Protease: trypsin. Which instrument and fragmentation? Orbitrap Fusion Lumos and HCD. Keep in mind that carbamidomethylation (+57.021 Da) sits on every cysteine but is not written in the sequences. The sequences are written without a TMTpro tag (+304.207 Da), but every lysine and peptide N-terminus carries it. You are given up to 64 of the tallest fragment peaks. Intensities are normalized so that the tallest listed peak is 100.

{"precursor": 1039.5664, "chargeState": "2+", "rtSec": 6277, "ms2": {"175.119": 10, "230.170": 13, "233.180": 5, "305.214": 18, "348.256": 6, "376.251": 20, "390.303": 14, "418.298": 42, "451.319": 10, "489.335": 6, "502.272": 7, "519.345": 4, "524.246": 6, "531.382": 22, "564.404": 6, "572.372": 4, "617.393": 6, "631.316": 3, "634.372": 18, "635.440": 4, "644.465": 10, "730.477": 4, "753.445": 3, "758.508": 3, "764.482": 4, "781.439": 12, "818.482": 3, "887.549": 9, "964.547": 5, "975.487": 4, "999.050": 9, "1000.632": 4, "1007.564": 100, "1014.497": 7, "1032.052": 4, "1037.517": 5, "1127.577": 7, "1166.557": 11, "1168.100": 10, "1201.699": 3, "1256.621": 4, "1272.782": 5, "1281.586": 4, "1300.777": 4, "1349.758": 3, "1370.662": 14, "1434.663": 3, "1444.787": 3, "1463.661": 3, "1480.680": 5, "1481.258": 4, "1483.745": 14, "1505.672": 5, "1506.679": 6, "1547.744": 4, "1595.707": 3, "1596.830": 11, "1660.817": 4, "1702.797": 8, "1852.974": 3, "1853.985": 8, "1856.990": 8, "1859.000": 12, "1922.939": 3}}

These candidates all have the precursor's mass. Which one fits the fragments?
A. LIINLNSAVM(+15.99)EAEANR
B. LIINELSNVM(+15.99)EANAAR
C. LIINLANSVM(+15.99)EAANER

Candidate B.

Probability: 99%
Peaks accounted for: 175.119 -> y_1+ | 502.272 -> y_5+ | 631.316 -> y_6+ | 1434.663 -> y_13+ | 1547.744 -> y_14+ | 1660.817 -> y_15+ | 418.298 -> b_1+ | 531.382 -> b_2+ | 644.465 -> b_3+ | 758.508 -> b_4+ | 887.549 -> b_5+ | 1000.632 -> b_6+ | 1201.699 -> b_8+ | 1300.777 -> b_9+ | 1014.497 -> y_10-CH4SO+ | 1127.577 -> y_11-CH4SO+ | 1256.621 -> y_12-CH4SO+ | 1370.662 -> y_13-CH4SO+ | 1483.745 -> y_14-CH4SO+ | 1596.830 -> y_15-CH4SO+ | 390.303 -> a_1+ | 1272.782 -> a_9+ | 1007.564 -> precursor-CH4SO++ | 305.214 -> whole tag